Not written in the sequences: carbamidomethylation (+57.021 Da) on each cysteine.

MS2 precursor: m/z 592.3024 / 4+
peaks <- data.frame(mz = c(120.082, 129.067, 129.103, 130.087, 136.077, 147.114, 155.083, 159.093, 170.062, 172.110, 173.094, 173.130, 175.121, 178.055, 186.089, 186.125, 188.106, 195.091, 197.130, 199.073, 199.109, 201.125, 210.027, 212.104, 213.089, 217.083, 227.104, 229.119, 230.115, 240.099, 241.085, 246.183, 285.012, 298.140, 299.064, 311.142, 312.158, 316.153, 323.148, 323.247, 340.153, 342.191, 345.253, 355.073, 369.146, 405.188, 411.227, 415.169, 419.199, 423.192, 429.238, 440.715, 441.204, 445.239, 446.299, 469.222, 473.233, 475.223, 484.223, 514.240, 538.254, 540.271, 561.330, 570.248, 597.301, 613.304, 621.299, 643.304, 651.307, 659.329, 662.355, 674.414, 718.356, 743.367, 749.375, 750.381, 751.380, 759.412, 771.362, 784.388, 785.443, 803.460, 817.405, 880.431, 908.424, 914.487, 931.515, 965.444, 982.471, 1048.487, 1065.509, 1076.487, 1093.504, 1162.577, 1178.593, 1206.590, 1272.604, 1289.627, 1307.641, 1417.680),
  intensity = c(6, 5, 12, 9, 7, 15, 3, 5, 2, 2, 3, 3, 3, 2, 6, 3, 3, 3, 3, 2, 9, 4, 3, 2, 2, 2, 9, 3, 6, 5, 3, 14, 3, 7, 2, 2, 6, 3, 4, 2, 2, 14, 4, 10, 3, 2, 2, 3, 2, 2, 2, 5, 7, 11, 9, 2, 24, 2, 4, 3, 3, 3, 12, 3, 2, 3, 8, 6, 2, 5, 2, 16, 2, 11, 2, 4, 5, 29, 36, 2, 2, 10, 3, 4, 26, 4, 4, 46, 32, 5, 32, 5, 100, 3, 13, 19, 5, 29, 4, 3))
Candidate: RGAGMP(+15.99)GQHGQITQQELDTVVK (possible, 55%); RGAGM(+15.99)PGQHGQITQQELDTVVK (possible, 40%)
From protein: Protein ERGIC-53 (LMAN1, P49257)
Protein positions: 373-394
Protein's organism: Homo sapiens
Explained peaks for the first candidate: y1 147.114; y2 246.183; y3 345.253; y3^2 173.130; y4 446.299; y5 561.330; y6 674.414; y7 803.460; y8 931.515; b4 342.191; b5 473.233; b7 643.304; b8 771.362; b9 908.424; b10 965.444; b11 1093.504; b12 1206.590; b13 1307.641; b14^2 718.356; y1-18 129.103; y1-17 130.087; y7-18 785.443; y8-17 914.487; b11-17 1076.487; b11-18^2 538.254; b13-18 1289.627; b14-18 1417.680; a5 445.239; a8 743.367; a9 880.431; a11 1065.509; a12 1178.593; int. GA 129.067; int. GQ 186.089; int. HG 195.091; int. DT-18 199.073; int. TV 201.125; int. TQ-18 212.104; int. DT 217.083; int. LD 229.119; int. TQ 230.115; int. DTV-18 298.140; int. DTV 316.153; int. GQH 323.148; int. LDTV 429.238

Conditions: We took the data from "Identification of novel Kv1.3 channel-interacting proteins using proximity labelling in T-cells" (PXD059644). Sample organism: Homo sapiens. Recorded for this sample: strain: Jurkat clone E6-1; material: cells; medium: RPMI-1640 with 10% FBS. The peptides come from proteins digested with trypsin. The peptides were measured on Q Exactive. Processing: isotope clusters collapsed and converted to charge 1; other peaks left as measured.